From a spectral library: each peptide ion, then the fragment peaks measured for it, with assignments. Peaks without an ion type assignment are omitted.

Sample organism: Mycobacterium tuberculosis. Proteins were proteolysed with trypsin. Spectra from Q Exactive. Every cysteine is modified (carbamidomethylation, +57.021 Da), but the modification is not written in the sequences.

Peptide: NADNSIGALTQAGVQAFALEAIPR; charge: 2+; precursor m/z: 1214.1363
157.134	68	int. AL-CO
158.094	56	a2
175.118	253	y1
185.129	49	int. AL
186.087	203	b2
202.082	94	int. NS
228.136	61	int. VQ
242.149	97	int. IGA
255.146	127	y2-NH3
272.173	875	y2
283.101	69	b3-H2O
299.173	54	int. VQA
301.115	131	b3
385.261	250	y3
398.130	56	b4-NH3
415.160	94	b4
456.290	442	y4
484.177	170	b5-H2O
485.163	138	b5-NH3
502.187	195	b5
585.335	288	y5
587.277	71	a6
597.258	99	b6-H2O
615.268	67	b6
698.409	186	y6
725.318	63	b8-H2O
743.326	80	b8
769.456	328	y7
838.404	102	b9-H2O
839.395	86	b9-NH3
916.523	245	y8
940.423	111	b10-NH3
957.463	90	b10
987.550	286	y9
1115.636	493	y10
1156.573	68	b12
1271.730	891	y12
1342.737	815	y13
1453.764	155	y14-NH3
1470.802	506	y14
1571.844	999	y15
1684.920	508	y16
1755.982	197	y17
Confidence: 0.99

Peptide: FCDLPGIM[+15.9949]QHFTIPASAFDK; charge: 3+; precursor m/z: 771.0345
141.103	79	int. PA-CO
147.113	179	y1
155.081	101	int. PG
169.098	137	int. PA
215.139	122	int. TI
248.068	82	int. CD-CO
262.138	233	y2
268.163	119	int. LPG
276.066	340	int. CD
280.113	125	a2
308.105	335	b2
327.167	84	int. PASA
389.150	119	int. CDL
409.212	139	y3
423.137	999	b3
480.244	166	y4
567.283	94	y5
735.363	586	y7
888.439	148	y16++
949.498	132	y9
1096.561	133	y10
1233.609	97	y11
Confidence: 0.98

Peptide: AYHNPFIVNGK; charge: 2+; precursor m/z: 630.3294
110.072	730	imm H
120.082	217	imm F
129.103	999	y1-H2O
130.086	196	y1-NH3
136.075	236	imm Y
147.113	231	y1
186.125	113	y2-H2O
187.108	123	y2-NH3
204.133	236	y2
207.111	97	a2
318.176	230	y3
344.175	69	a3
354.155	164	b3-H2O
359.173	95	int. NPF
372.165	293	b3
417.247	170	y4
472.255	79	int. NPFI
486.208	162	b4
774.447	271	y7
826.389	87	b7-NH3
888.496	150	y8
Confidence: 0.99